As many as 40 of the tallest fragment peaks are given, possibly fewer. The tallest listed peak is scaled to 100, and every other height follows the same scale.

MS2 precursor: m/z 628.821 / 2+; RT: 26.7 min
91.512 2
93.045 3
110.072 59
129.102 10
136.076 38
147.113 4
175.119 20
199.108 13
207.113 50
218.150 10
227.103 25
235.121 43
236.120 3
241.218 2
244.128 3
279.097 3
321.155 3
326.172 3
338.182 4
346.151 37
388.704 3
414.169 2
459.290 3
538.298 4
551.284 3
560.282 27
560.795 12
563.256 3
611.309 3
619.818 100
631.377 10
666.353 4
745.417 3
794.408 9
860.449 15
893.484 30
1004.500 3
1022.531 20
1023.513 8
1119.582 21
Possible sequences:
1. HPEVQQTVYR (very high)
Intensity explained: 72%
Organism: Homo sapiens
Measured neutral mass: 1255.627 Da
Order taken from the database: T7-V8
Fragment matches:
91.512 2 unknown
93.045 3 unknown
110.072 59 immonium H
129.102 10 unknown
136.076 38 immonium Y
147.113 4 unknown
175.119 20 y1
199.108 13 PE-CO internal
207.113 50 unknown
218.150 10 unknown
227.103 25 PE internal
235.121 43 b2
236.120 3 unknown
241.218 2 unknown
244.128 3 unknown
279.097 3 unknown
321.155 3 y2-NH3
326.172 3 PEV internal
338.182 4 y2
346.151 37 b3-H2O
388.704 3 y6-H2O^2
414.169 2 unknown
459.290 3 unknown
538.298 4 y4
551.284 3 y9-H2O^2
560.282 27 unknown
560.795 12 unknown
563.256 3 unknown
611.309 3 unknown
619.818 100 prec-H2O^2
631.377 10 unknown
666.353 4 y5
745.417 3 unknown
794.408 9 y6
860.449 15 unknown
893.484 30 y7
1004.500 3 y8-H2O
1022.531 20 y8
1023.513 8 unknown
1119.582 21 y9

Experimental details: The sample comes from Homo sapiens. Experimental condition: strain: COLO320. Protein digestion was performed with trypsin. Fragmentation = HCD.